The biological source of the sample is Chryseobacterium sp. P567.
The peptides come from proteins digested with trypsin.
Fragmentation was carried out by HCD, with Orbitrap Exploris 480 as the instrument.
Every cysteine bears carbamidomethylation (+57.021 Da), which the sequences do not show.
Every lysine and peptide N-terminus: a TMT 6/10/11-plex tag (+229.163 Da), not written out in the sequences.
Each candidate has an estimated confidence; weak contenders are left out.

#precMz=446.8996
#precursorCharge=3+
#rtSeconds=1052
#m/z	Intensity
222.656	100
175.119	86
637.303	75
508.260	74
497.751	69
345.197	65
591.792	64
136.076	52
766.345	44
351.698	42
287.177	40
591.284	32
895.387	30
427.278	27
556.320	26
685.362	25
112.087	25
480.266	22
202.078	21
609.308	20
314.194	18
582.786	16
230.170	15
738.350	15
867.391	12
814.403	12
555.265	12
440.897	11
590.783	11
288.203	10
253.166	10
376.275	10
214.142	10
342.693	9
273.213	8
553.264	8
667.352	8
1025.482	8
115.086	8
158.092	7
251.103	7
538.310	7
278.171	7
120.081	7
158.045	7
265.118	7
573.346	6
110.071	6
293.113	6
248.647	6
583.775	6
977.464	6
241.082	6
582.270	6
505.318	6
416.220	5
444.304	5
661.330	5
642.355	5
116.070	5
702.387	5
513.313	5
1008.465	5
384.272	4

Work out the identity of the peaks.
y1 = 175.12 | y3 = 444.30 | y3++ = 222.66 | y4 = 573.35 | y4++ = 287.18 | y5 = 702.39 | y5++ = 351.70 | y6++ = 416.22 | y7++ = 497.75 | b1 = 345.20 | b2 = 508.26 | b3 = 637.30 | b4 = 766.35 | b5 = 895.39 | b6 = 1008.47 | b7++ = 582.79 | y1-NH3 = 158.09 | y2-NH3 = 314.19 | y3-NH3 = 427.28 | y3-NH3++ = 214.14 | y4-NH3 = 556.32 | y4-H2O++ = 278.17 | y5-NH3 = 685.36 | y5-H2O++ = 342.69 | y6-NH3 = 814.40 | y7-NH3 = 977.46 | a2 = 480.27 | a3 = 609.31 | a4 = 738.35 | a5 = 867.39 | prec-H2O+++ = 440.90 | internal-YE-CO = 265.12 | internal-YE = 293.11 | immonium R-NH3 = 112.09 | immonium Y = 136.08 | tag ion = 230.17

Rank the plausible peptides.
DYEEELRR
How sure: high, 99%

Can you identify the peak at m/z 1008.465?
At m/z 1008.465 the ion is b6, which denotes the first 6 residues (DYEEEL), charge 1+.

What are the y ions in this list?
y1, y3, y4, y5, y6 and y7.

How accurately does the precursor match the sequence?
-0.6 ppm, based on a calculated m/z of 446.8999.

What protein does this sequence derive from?
Endoribonuclease YbeY (ybeY, A0A411DS27, Chryseobacterium indologenes), residues 93 to 100.